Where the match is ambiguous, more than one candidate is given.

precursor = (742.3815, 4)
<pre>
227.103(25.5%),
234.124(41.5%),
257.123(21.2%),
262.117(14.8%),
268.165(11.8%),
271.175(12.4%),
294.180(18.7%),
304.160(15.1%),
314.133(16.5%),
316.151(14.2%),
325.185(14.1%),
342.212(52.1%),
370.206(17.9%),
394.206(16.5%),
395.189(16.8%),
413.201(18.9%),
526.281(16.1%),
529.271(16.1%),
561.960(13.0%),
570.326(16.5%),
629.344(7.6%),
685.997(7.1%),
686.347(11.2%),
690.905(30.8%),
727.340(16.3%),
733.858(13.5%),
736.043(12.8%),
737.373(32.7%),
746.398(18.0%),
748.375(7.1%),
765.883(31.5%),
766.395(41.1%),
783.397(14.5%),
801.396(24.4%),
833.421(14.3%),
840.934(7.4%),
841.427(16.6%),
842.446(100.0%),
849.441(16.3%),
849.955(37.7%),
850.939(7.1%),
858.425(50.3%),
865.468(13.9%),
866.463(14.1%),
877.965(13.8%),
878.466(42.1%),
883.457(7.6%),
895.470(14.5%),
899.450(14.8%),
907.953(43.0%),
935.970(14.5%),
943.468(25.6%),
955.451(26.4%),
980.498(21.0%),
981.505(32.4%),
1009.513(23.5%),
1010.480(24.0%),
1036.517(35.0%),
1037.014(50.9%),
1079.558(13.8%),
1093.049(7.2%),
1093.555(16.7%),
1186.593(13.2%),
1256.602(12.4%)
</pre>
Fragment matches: 629.344 y5+ | 766.395 y6+ +H | 865.468 y7+ +V | 980.498 y8+ +D | 1079.558 y9+ +V | 737.373 y13++ | 765.883 y14++ +G | 801.396 y15++ +A | 858.425 y16++ +N | 907.953 y17++ +V | 943.468 y18++ +A | 1036.517 y19++ +W | 1093.049 y20++ +I | 257.123 b4+ | 370.206 b5+ +L | 895.470 b10+ | 899.450 y17-NH3++ | 935.970 b20-NH3++ | 342.212 a5+ | 268.165 GLP internal | 314.133 PES internal | 413.201 PESV internal | 526.281 PESVI internal | 1037.014 y19++ M+1 | 1093.555 y20++ M+1
Assignment: AGAGLPESVIWAVNAGGEAHVDVHGIHFR
Est. probability: 99%
Precursor mass error: +0.7 ppm
Bond coverage: 15 of 28
Protein match: Malectin (MLEC, Q14165)
Position in protein: 40-68
Order taken from the database: A1-G4, P6-V9, G17-H20, G25-R29

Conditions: Species: Homo sapiens. Sample conditions: run type: fraction series; strain: MHCC97H; material: cells; health: hepatocellular carcinoma; method: Q Exactive, data-dependent LC-MS/MS; fraction: fraction 13. Fragmentation method: HCD.